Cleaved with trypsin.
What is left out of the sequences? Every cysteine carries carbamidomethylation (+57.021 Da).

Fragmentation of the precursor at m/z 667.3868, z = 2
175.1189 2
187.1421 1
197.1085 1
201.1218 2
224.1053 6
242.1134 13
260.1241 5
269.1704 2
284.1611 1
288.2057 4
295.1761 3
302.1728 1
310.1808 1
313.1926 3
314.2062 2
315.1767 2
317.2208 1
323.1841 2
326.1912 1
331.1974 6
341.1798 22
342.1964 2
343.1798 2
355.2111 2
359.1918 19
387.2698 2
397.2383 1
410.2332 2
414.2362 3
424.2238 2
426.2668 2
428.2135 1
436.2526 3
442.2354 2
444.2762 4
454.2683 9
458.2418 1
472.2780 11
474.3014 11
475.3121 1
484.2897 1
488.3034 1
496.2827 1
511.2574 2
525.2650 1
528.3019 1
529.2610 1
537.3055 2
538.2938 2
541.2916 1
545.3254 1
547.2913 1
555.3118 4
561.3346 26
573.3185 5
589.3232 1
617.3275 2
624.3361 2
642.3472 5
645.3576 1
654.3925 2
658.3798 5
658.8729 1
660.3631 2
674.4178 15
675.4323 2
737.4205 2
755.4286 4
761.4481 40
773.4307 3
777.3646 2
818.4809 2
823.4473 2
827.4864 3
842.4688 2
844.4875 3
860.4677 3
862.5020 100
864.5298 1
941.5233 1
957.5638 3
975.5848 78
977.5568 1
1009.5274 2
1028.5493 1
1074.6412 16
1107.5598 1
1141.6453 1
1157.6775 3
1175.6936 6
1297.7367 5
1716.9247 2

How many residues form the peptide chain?
Number of residues: 13.

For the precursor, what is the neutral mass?
The value is 1332.759 Da, the product of (m/z − 1.00728) and 2.

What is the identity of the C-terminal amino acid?
R, arginine.

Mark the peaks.
175.1189 is y1 | 201.1218 is internal TV | 242.1134 is b3-H2O | 260.1241 is b3 | 284.1611 is internal TTV-H2O | 288.2057 is y2 | 302.1728 is internal TTV | 314.2062 is internal TVI | 331.1974 is a4 | 341.1798 is b4-H2O | 359.1918 is b4 | 387.2698 is y3 | 454.2683 is b5-H2O | 472.2780 is b5 | 474.3014 is y4 | 488.3034 is y9(2+) | 545.3254 is a6 | 555.3118 is b6-H2O | 561.3346 is y5 | 573.3185 is b6 | 642.3472 is b7-H2O | 658.3798 is precursor-H2O(2+) | 658.8729 is precursor-NH3(2+) | 660.3631 is b7 | 674.4178 is y6 | 755.4286 is b8-H2O | 761.4481 is y7 | 773.4307 is b8 | 842.4688 is b9-H2O | 844.4875 is y8-H2O | 860.4677 is b9 | 862.5020 is y8 | 957.5638 is y9-H2O | 975.5848 is y9 | 1028.5493 is b11-H2O | 1074.6412 is y10 | 1141.6453 is b12-H2O | 1157.6775 is y11-H2O | 1175.6936 is y11

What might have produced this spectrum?
GTTVITSLSSVLR
Reliability: 99%
Other contenders: none close

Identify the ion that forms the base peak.
m/z 862.5020 is identified as y8, representing the last 8 residues (TSLSSVLR), charge 1+.

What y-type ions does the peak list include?
y1, y2, y3, y4, y5, y6, y7, y8, y9, y10 and y11.

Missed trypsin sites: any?
Count: 0.